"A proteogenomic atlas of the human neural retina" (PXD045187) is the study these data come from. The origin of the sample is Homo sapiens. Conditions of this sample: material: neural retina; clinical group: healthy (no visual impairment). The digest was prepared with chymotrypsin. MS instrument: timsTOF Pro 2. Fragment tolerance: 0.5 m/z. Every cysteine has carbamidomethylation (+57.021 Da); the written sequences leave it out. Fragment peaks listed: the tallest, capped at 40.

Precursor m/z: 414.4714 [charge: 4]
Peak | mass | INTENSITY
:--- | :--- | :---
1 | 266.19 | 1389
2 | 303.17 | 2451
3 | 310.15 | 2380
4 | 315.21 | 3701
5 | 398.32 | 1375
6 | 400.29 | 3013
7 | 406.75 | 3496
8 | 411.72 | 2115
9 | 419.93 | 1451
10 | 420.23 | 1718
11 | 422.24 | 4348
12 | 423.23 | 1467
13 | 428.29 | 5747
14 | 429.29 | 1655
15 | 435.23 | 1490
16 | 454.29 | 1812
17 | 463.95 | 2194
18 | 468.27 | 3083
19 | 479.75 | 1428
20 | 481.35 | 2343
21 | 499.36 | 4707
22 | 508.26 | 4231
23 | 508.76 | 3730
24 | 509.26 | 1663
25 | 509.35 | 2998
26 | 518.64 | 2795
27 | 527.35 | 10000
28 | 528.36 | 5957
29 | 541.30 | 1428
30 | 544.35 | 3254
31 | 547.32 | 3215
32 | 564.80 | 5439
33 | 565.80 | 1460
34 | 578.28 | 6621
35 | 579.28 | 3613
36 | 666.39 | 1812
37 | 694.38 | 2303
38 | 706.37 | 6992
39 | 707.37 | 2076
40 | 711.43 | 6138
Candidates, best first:
- TGRLVIGDHKSTSHF - 0.99
Modifications: none
Theoretical neutral mass: 1653.8587 Da
Precursor error: -1.3 ppm
Cleavages seen: 9 of 14
Protein: Small acidic protein (SMAP, O00193)
Residues: 53-67
Neutral mass: 1653.856 Da
Termini: one end was not made by the enzyme
Residues the ladder does not order: T1-R3, S11-S13, H14-F15
Fragment annotation:
303.17  y2
578.28  y5
706.37  y6
422.24  y7(2+)
479.75  y8(2+)
508.26  y9(2+)
564.80  y10(2+)
315.21  b3
428.29  b4
527.35  b5
406.75  b8(2+)
429.29  b4+i
707.37  y6+i